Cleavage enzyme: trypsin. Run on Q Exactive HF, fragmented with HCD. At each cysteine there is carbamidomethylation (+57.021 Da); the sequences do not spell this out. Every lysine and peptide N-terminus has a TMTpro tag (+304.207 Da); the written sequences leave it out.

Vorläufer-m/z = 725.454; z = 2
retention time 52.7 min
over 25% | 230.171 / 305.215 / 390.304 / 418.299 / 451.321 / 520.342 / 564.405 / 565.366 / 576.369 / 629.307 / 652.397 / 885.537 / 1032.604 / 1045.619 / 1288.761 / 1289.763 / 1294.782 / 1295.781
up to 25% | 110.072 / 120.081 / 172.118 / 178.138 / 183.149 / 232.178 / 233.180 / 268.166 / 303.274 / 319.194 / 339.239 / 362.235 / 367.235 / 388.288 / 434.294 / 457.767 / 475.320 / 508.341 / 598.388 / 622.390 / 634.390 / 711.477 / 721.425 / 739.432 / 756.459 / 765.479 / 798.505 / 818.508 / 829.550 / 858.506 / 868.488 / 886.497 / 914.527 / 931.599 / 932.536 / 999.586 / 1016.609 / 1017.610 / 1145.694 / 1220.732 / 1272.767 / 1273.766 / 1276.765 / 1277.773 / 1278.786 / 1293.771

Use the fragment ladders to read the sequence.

The neutral mass is 1448.893 Da for the 2+ precursor at m/z 725.454.

y series (read from the C-terminus; start 19.018, water plus a proton):
y1 451.321: +432.303 = K(+304.21)
y2 564.405: +113.084 = L/I
y3 711.477: +147.072 = F
y4 798.505: +87.028 = S
y5 885.537: +87.032 = S
y6 1032.604: +147.067 = F
How far from the last y ion to MH+? 417.30 = L/I with the terminal +304.21

Reading the b ions from the N-terminus, with a proton (1.007) as the start:
b1 418.299: +417.292 = L/I with the terminal +304.21
b2 565.366: +147.067 = F
b3 652.397: +87.031 = S
b4 739.432: +87.035 = S
b5 886.497: +147.065 = F
b6 999.586: +113.089 = L/I
What remains between the final b ion and the whole peptide (MH+, less water)? 432.30 = K(+304.21)

Record: peptide LFSSFLK, matched; mass 1448.889 Da, calculated. The mass differences alone cannot distinguish L from I.

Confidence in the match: 0.99
Fragment annotation: F immonium at 120.081; cleaved tag at 305.215; a1 at 390.304; b1 at 418.299; y1-NH3 at 434.294; y1 at 451.321; y2 at 564.405; b2 at 565.366; b3-H2O at 634.390; b3 at 652.397; y3 at 711.477; b4-H2O at 721.425; b4 at 739.432; y4 at 798.505; a5 at 858.506; b5-H2O at 868.488; y5 at 885.537; b5 at 886.497; b6 at 999.586; y6 at 1032.604